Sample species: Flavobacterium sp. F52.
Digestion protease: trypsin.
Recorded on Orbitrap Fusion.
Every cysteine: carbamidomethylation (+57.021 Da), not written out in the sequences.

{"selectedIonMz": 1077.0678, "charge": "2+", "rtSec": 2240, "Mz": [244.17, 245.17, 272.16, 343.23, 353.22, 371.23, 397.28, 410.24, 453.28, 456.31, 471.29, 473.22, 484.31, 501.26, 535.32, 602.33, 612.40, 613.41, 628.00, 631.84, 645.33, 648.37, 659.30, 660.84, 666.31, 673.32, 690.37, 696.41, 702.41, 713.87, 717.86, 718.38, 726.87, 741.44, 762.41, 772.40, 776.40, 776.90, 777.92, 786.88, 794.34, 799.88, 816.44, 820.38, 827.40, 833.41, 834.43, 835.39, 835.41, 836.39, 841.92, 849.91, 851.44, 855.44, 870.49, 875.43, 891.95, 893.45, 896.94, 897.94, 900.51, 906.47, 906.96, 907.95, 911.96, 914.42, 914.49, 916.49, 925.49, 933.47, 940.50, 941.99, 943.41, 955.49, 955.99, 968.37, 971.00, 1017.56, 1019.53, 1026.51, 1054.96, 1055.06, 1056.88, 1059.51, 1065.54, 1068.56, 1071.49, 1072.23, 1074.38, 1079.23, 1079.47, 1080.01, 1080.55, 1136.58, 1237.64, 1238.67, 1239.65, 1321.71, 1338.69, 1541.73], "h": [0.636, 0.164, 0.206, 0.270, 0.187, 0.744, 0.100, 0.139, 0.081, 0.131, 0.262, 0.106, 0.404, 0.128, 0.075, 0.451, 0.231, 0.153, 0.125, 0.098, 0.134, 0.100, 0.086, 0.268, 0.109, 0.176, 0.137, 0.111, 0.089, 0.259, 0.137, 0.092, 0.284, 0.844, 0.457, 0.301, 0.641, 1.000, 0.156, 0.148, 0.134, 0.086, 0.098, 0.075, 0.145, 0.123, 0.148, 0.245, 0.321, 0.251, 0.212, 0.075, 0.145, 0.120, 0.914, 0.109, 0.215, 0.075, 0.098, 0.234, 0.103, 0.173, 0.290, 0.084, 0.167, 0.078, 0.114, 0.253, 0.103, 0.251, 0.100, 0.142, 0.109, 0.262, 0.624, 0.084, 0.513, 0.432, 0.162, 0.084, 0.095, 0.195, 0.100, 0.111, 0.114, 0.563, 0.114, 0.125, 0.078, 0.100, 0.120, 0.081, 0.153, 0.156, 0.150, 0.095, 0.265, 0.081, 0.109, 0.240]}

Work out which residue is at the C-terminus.
The residue is lysine (K).

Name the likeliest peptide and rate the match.
VISALKEEFGYTNVMQVPK
Conf.: high, 99%

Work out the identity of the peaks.
244.17 is y2 | 272.16 is internal ISA | 343.23 is y3 | 353.22 is b4-H2O | 371.23 is b4 | 453.28 is y4-H2O | 456.31 is a5 | 471.29 is y4 | 484.31 is b5 | 602.33 is y5 | 612.40 is b6 | 660.84 is b12-H2O²⁺ | 717.86 is b13-H2O²⁺ | 726.87 is b13²⁺ | 741.44 is b7 | 776.40 is b14²⁺ | 776.90 is b14²⁺ 13C | 833.41 is b15-NH3²⁺ | 835.41 is y14²⁺ | 841.92 is b15²⁺ | 870.49 is b8 | 891.95 is y15²⁺ | 896.94 is b16-H2O²⁺ | 916.49 is y8 | 955.49 is b17²⁺ | 971.00 is y17²⁺ | 1017.56 is b9 | 1068.56 is precursor-NH3²⁺ | 1136.58 is y10 | 1237.64 is b11 | 1338.69 is b12 | 1541.73 is y13

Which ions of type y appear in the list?
y2, y3, y4, y5, y8, y10, y13, y14, y15 and y17.

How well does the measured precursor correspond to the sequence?
Theory gives m/z 1077.0692; the error is then -1.3 ppm.